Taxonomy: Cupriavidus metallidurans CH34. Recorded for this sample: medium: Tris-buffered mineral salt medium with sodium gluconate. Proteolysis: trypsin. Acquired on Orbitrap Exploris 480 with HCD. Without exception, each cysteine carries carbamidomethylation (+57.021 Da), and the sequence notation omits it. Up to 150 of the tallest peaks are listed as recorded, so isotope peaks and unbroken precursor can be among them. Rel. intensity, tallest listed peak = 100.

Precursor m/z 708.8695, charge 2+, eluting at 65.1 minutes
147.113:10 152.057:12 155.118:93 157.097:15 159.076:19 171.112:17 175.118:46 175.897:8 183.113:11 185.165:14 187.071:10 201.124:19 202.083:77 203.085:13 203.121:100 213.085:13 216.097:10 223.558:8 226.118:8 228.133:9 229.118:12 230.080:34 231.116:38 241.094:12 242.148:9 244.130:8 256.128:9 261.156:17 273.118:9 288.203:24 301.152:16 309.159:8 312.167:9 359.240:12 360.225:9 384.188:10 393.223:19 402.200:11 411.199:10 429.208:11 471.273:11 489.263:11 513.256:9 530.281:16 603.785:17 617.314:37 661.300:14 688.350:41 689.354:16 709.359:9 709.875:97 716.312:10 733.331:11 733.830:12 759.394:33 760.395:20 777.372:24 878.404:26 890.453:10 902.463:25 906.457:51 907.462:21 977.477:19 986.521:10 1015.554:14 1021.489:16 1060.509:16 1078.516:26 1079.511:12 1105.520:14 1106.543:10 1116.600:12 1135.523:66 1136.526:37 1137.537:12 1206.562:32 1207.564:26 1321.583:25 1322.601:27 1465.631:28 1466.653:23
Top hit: SNVTLGGN[+0.9840]AIEVGGK (probable, 85%)
Molecular formula: C59H101N17O23; Theoretical neutral mass: 1415.7256 Da; Source protein: Thiol peroxidase (tpx, Q1LIT6); Species: Cupriavidus metallidurans; Residues the ladder does not order: S1-N2, G6-I10
Labelled peaks: 147.113 is y1, 202.083 is b2, 203.085 is b2+i, 244.130 is y3-NH3, 261.156 is y3, 301.152 is b3, 360.225 is y4, 384.188 is b4-H2O, 402.200 is b4, 489.263 is y5, 902.463 is y10, 1015.554 is y11, 1116.600 is y12